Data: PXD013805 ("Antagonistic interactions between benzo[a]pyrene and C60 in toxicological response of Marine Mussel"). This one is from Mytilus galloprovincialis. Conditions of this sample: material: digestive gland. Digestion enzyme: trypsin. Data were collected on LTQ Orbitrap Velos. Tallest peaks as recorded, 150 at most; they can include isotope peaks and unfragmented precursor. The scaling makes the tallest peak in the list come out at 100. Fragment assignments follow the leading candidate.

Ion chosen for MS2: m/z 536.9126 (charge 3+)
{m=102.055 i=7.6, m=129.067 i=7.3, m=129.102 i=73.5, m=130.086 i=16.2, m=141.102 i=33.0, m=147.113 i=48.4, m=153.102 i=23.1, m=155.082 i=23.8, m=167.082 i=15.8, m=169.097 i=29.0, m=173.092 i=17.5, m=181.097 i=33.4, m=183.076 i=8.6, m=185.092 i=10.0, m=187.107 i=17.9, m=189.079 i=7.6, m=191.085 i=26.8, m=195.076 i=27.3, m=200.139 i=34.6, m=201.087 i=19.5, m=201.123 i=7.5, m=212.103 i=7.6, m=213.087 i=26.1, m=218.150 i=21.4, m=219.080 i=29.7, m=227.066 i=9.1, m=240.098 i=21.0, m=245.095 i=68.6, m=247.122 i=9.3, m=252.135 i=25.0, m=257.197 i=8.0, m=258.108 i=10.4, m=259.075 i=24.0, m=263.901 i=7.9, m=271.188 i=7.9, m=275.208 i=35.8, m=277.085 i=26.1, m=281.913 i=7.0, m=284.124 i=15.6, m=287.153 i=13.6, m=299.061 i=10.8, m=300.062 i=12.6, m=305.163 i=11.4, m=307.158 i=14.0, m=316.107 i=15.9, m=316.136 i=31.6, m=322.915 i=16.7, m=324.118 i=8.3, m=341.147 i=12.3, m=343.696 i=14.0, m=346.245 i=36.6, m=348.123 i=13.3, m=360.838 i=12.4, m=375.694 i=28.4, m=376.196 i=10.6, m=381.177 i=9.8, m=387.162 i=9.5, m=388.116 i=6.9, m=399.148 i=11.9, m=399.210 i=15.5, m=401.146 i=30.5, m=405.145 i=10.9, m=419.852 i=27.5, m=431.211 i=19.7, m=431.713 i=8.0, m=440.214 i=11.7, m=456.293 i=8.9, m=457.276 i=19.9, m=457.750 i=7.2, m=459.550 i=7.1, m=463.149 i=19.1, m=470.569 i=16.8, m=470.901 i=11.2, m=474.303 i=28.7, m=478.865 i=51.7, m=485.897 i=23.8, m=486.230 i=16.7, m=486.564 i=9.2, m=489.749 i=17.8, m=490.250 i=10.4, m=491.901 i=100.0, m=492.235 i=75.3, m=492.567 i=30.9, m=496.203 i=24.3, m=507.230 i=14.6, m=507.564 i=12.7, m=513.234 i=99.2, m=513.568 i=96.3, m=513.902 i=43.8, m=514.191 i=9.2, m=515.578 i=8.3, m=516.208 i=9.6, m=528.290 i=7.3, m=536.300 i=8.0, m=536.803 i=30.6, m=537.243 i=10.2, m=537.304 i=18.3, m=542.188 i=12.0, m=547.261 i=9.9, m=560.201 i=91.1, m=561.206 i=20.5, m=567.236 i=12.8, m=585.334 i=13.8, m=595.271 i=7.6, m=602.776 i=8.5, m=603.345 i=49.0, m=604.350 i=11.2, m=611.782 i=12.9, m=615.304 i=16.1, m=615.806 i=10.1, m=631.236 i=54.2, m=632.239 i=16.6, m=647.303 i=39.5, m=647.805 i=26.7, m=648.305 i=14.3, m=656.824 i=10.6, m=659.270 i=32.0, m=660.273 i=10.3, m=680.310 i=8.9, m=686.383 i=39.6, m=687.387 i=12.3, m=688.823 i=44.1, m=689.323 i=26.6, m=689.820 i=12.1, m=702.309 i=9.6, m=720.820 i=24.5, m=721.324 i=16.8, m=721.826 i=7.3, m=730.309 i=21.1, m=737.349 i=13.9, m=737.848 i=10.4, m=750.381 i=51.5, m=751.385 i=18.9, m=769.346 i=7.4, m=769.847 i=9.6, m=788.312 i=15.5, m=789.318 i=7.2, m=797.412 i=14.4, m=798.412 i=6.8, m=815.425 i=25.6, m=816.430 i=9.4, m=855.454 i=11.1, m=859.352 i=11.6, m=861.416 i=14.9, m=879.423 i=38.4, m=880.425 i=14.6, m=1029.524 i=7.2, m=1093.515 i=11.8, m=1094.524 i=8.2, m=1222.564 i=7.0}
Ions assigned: 513.234 is y13^3, 513.568 is y13^3 M+1, 560.201 is internal PM(ox)AED, 129.102 is y1-H2O, 631.236 is b6, 750.381 is y6, 603.345 is y5, 147.113 is y1, 688.823 is y12-CH4SO^2, 513.902 is y13^3 M+2, 686.383 is y6-CH4SO, 647.303 is y11^2, 879.423 is y7, 346.245 is y3, 275.208 is y2, 141.102 is a2, 659.270 is internal PM(ox)AEDV, 316.136 is b3, 169.097 is b2, 474.303 is y4, 375.694 is y6^2, 647.805 is y11^2 M+1, 689.323 is y12-CH4SO^2 M+1, 815.425 is y7-CH4SO, 252.135 is b3-CH4SO, 720.820 is y12^2, 730.309 is b7, 561.206 is internal PM(ox)AED M+1, 457.276 is y4-NH3, 431.211 is y7-H2O^2, 463.149 is internal M(ox)AED, 751.385 is y6 M+1, 489.749 is y8^2, 721.324 is y12^2 M+1, 632.239 is b6 M+1, 130.086 is y1-NH3, 615.304 is y11-CH4SO^2, 861.416 is y7-H2O, 880.425 is y7 M+1, 648.305 is y11^2 M+2, 343.696 is y6-CH4SO^2, 737.349 is y13-CH4SO^2, 585.334 is y5-H2O, 348.123 is internal M(ox)AE, 611.782 is y10^2, 567.236 is b6-CH4SO, 687.387 is y6-CH4SO M+1, 689.820 is y12-CH4SO^2 M+2, 1093.515 is y9, 440.214 is y7^2, 859.352 is b8, 604.350 is y5 M+1, 405.145 is internal M(ox)EQ, 376.196 is y6^2 M+1, 490.250 is y8^2 M+1, 737.848 is y13-CH4SO^2 M+1, 660.273 is internal PM(ox)AEDV M+1, 615.806 is y11-CH4SO^2 M+1, 547.261 is y9^2, 702.309 is a7, 516.208 is b5, 769.847 is y13^2 M+1, 816.430 is y7-CH4SO M+1, 456.293 is y4-H2O, 602.776 is y10-H2O^2, 515.578 is parent-CH4SO^3, 1094.524 is y9 M+1, 257.197 is y2-H2O, 431.713 is y7-H2O^2 M+1, 102.055 is immonium E, 769.346 is y13^2, 721.826 is y12^2 M+2, 1029.524 is y9-CH4SO, 457.750 is y8-CH4SO^2, 1222.564 is y10
Possible sequences:
1. APM(ox)AEDVEM(ox)EQAKK	98%
Calculated monoisotopic mass: 1607.7171 Da; Precursor mass error: -0.7 ppm; Explained intensity: 56%; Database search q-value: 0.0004; Protein match: SHSP domain-containing protein (MGAL_10B077590, A0A8B6E2A5); Protein's organism: Mytilus galloprovincialis; Neutral mass: 1607.716 Da